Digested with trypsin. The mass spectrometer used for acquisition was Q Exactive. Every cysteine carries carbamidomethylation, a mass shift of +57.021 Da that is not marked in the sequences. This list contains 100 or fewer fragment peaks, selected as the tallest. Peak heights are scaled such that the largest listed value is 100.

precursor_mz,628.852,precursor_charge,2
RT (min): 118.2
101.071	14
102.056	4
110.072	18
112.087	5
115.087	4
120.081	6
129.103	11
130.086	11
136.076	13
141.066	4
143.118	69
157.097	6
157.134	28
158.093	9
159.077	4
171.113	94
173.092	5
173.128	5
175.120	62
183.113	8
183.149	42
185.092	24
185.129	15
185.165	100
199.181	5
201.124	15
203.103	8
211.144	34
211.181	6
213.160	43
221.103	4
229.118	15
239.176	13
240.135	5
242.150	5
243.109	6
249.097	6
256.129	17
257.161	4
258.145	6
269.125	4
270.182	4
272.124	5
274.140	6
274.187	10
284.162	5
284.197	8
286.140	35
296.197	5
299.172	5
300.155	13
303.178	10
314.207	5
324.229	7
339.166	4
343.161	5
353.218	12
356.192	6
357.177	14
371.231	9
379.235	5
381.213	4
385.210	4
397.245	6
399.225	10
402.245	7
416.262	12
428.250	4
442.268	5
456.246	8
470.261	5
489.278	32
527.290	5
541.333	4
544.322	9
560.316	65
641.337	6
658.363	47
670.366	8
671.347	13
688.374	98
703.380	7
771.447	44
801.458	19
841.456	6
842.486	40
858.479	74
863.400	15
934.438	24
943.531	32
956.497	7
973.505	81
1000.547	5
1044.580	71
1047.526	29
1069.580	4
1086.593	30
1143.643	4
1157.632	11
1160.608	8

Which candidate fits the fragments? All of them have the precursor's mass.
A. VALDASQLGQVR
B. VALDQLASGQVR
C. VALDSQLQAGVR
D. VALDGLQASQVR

VALDGLQASQVR, labeled D. Matching the b and y ions to the spectrum gives 11 for A, 11 for B, 11 for C and 15 for D.

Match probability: 0.99
Interpreted peaks:
Q immonium 101.071
R-NH3 immonium 112.087
int. AS-H2O 141.066
a2 143.118
int. AL-CO 157.134
y1-NH3 158.093
int. AS 159.077
b2 171.113
y1 175.120
int. AL 185.129
int. LD-CO 201.124
int. LD 229.118
int. LQ 242.150
y2-NH3 257.161
y2 274.187
b3 284.197
int. LDG 286.140
int. GLQ 299.172
int. ALD 300.155
int. ALDG 357.177
a4 371.231
b4-H2O 381.213
b4 399.225
y3 402.245
a5 428.250
b5 456.246
y4 489.278
y5 560.316
y6-H2O 670.366
y6-NH3 671.347
y6 688.374
y7 801.458
y8-NH3 841.456
y8 858.479
y9 973.505
y10 1086.593
y11 1157.632
Further peaks fit a co-eluting peptide: LVTTAINQLQR/2 at m/z 628.87, with b2 213.160, y2 303.178, b3 314.207, y3 416.262, y4 544.322, y5 658.363, y6 771.447, y7 842.486, y8 943.531, y9 1044.580, y10 1143.643